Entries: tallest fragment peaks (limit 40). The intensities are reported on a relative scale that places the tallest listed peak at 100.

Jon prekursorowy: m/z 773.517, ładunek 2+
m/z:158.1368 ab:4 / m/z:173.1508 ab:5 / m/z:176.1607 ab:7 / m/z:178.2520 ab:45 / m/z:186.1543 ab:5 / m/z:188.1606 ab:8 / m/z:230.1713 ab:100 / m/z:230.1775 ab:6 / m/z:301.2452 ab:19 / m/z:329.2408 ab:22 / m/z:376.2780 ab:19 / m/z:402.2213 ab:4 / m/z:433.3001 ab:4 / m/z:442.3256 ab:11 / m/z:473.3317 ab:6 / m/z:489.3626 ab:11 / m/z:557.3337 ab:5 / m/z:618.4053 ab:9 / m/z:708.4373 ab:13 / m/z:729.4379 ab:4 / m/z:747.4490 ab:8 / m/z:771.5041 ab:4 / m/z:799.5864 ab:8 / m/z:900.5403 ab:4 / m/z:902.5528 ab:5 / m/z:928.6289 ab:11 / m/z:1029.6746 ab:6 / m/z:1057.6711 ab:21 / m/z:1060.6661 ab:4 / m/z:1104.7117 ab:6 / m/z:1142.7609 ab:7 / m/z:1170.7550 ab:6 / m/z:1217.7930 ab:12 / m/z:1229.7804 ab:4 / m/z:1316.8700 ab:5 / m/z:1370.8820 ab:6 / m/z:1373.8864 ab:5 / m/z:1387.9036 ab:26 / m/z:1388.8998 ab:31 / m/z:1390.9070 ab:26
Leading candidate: [TMT6plex]-VLK[TMT6plex]EEIK[TMT6plex] (very high, 99%)
Modifications: a TMT 6/10/11-plex tag on the N-terminus, a TMT 6/10/11-plex tag on K3 and a TMT 6/10/11-plex tag on K7; Elemental formula: C63[13C]12H131N12[15N]3O18; Calculated mass: 1545.0110 Da; Intensity explained: 55%; Cleavages seen: 6 of 6; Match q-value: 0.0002; Protein match: Bifunctional protein FolD 2 (folD2, Q24UZ7); Measured neutral mass: 1545.019 Da; Order not shown by the fragments: none
What each peak is:
376.2780 → y1
489.3626 → y2
618.4053 → y3
747.4490 → y4
1104.7117 → y5
1217.7930 → y6
329.2408 → b1
442.3256 → b2
799.5864 → b3
928.6289 → b4
1057.6711 → b5
1170.7550 → b6
729.4379 → y4-H2O
301.2452 → a1
1029.6746 → a5
1142.7609 → a6
230.1713 → whole tag

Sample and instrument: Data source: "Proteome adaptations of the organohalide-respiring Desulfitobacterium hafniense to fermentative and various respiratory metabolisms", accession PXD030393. The sample material stems from Desulfitobacterium hafniense DCB-2. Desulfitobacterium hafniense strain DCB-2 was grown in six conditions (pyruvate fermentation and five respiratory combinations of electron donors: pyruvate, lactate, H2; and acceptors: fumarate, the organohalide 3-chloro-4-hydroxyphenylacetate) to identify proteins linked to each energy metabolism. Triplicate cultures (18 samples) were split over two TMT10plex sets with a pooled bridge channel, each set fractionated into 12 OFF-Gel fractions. The sample was digested using trypsin. Spectra were recorded on Orbitrap Fusion Lumos using HCD fragmentation.